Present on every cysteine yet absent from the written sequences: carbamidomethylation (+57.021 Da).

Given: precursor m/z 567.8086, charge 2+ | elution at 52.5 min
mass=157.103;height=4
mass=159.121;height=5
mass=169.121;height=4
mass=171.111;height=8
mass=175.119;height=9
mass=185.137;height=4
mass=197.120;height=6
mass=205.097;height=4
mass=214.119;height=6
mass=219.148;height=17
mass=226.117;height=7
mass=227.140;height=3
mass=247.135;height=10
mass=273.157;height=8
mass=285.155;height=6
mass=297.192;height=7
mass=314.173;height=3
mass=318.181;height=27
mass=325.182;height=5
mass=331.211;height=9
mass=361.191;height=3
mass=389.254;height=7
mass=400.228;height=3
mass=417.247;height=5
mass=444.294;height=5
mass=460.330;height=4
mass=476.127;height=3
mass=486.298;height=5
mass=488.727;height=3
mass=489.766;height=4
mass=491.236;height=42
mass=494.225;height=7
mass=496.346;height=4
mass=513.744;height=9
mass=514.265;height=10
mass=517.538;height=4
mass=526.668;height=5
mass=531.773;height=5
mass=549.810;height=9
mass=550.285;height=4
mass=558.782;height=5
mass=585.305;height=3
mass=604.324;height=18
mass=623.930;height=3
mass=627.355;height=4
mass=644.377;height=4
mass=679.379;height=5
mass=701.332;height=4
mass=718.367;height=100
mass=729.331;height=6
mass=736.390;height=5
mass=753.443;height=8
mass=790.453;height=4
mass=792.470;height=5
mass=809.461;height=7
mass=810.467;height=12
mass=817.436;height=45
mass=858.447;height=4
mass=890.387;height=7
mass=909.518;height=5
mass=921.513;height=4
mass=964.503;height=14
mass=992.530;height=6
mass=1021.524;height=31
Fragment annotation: 175.119 (y1), 331.211 (y3), 491.236 (y4), 604.324 (y5), 718.367 (y6), 817.436 (y7), 964.503 (y8), 1021.524 (y9), 171.111 (b2), 318.181 (b3), 417.247 (b4), 644.377 (b6), 514.265 (b5-NH3), 627.355 (b6-NH3), 389.254 (a4), 205.097 (internal-GF), 214.119 (internal-VN)
Call: LGFVNICGVR
Confidence in the match: very strong
Modifications: only the fixed ones
Error: +1.0 ppm
Share of listed intensity explained: 57%

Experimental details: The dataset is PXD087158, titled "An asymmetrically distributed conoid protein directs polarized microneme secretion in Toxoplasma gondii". The sample analysed here came from Toxoplasma gondii ME49. Sample details: extract: streptavidin enrichment of biotinylated proteins, in-gel tryptic digest. Proteolysis was carried out with trypsin.